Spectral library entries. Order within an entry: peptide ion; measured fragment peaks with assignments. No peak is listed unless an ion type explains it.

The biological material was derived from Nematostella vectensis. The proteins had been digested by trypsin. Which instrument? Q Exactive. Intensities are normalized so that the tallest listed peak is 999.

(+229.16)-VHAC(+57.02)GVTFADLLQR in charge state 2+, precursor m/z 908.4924
101.071 43 Q immonium
110.071 244 H immonium
112.087 44 R-NH3 immonium
120.080 88 F immonium
133.042 28 C(cam) immonium
158.092 40 y1-NH3
175.118 317 y1
181.108 47 HA-CO internal
209.102 100 HA internal
230.169 999 tag ion
242.149 36 LQ internal
286.150 51 y2-NH3
301.242 250 a1
303.177 27 y2
329.237 365 b1
438.303 59 a2
466.296 232 b2
529.343 411 y4
537.331 78 b3
644.320 90 b10²⁺
644.372 25 y5
697.367 37 b4
754.386 57 b5
825.461 92 a6
853.451 59 b6
936.491 53 b7-H2O
954.503 58 b7
963.522 58 y8
1119.615 76 y10
1279.642 91 y11
1287.628 64 b10
1350.677 53 y12
1487.733 69 y13
How sure: 99%

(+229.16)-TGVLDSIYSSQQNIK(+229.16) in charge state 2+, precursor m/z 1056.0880
101.071 39 Q immonium
136.075 92 Y immonium
230.169 999 tag ion
303.223 40 a1
331.216 181 b1
376.274 594 y1
388.237 197 b2
459.311 214 a3
487.307 258 b3
489.358 169 y2
600.390 133 b4
603.400 150 y3
715.415 539 b5
731.459 116 y4
784.438 43 b6-H2O
802.448 195 b6
859.517 41 y5
915.527 169 b7
946.549 82 y6
1033.586 144 y7
1078.595 106 b8
1165.620 61 b9
1196.641 103 y8
1396.762 130 y10
1511.777 44 y11
How sure: 99%